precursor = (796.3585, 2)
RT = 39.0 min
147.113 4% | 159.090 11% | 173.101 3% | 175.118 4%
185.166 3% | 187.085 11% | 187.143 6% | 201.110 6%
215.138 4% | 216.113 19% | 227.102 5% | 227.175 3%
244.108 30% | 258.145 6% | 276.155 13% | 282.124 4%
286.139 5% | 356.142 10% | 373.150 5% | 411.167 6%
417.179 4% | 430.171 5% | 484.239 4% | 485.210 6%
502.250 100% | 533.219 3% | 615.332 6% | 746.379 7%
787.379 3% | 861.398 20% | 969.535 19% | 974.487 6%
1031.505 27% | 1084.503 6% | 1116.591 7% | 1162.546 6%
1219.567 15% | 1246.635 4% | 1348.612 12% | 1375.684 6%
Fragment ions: 147.113 y1, 276.155 y2, 502.250 y4, 615.332 y5, 746.379 y6, 861.398 y7, 974.487 y8, 1031.505 y9, 1162.546 y10, 1219.567 y11, 1348.612 y12, 244.108 b2, 373.150 b3, 430.171 b4, 258.145 y2-18, 484.239 y4-18, 216.113 a2, 227.102 int(PE), 286.139 int(GID), 356.142 int(PEE), 417.179 int(MGID), 159.090 Imm-W
Peptide candidates:
1. GWEGMGIDMIPEEK - 0.99
Calculated mass: 1590.7058 Da | Precursor error: -2.1 ppm | Bond coverage: 11 of 13 | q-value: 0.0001

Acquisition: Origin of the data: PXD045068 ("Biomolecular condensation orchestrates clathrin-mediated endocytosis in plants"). Species: Arabidopsis thaliana. The enzyme used for digestion was trypsin. Mass spectrometer used: Q Exactive.